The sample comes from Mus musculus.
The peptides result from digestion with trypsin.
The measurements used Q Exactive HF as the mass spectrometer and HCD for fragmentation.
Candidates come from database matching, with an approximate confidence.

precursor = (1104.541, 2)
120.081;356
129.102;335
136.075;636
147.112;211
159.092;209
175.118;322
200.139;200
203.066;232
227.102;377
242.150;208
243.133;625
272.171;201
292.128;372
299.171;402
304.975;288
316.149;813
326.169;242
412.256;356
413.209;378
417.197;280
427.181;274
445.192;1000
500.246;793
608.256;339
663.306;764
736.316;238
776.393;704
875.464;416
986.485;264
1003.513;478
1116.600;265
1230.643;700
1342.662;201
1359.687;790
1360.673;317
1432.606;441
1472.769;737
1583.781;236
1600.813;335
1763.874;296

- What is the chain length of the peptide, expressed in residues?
  A total of 18 residues.

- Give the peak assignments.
    147.112 y1+ +K
  413.209 y3+ +HE
  500.246 y4+ +S
  663.306 y5+ +Y
  776.393 y6+ +L
  875.464 y7+ +V
  1003.513 y8+ +Q
  1116.600 y9+ +I
  1230.643 y10+ +N
  1359.687 y11+ +E
  1472.769 y12+ +L
  1600.813 y13+ +Q
  1763.874 y14+ +Y
  203.066 b2+ +SD
  316.149 b3+ +L
  445.192 b4+ +E
  608.256 b5+ +Y
  736.316 b6+ +Q
  129.102 y1-H2O+
  986.485 y8-NH3+
  1342.662 y11-NH3+
  427.181 b4-H2O+
  417.197 a4+
  242.150 internal QL
  243.133 internal LE
  292.128 internal YQ
  136.075 immonium Y

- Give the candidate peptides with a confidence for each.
  SDLEYQLENIQVLYSHEK
Chance of being right: 99%

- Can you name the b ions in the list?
  b2, b3, b4, b5 and b6.

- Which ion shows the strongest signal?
  The annotation at m/z 445.192 is b4+, which stands for the first 4 residues (SDLE), charge 1+.

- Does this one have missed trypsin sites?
  No.

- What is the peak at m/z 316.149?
  m/z 316.149 represents b3+, namely the first 3 residues (SDL), charge 1+.